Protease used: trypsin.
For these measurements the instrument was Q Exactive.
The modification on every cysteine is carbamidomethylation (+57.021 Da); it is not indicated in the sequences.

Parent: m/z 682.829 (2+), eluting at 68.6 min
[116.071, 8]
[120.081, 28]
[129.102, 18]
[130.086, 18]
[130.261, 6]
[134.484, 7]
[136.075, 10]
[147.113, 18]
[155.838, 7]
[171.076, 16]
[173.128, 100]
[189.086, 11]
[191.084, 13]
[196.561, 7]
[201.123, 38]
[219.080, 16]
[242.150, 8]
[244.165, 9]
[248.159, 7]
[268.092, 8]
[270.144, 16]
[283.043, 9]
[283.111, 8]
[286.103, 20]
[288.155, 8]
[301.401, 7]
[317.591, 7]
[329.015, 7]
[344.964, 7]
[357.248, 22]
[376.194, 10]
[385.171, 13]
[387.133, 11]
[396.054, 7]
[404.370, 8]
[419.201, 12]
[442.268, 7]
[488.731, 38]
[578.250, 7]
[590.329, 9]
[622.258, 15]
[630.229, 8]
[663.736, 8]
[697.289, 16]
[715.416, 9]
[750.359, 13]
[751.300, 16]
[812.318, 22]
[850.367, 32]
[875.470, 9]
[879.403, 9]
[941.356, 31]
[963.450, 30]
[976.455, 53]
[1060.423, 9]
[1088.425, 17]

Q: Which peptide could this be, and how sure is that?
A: SLSTPECWGVTK [0.99]

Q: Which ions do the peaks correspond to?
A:
173.128 a2
976.455 y8
488.731 y8^2+
201.123 b2
129.102 y1-H2O
130.086 y1-NH3
147.113 y1
270.144 b3-H2O
750.359 y6
387.133 int PEC
879.403 y7
590.329 y5
630.229 int PECWG
288.155 b3
248.159 y2

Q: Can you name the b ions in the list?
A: b2 and b3.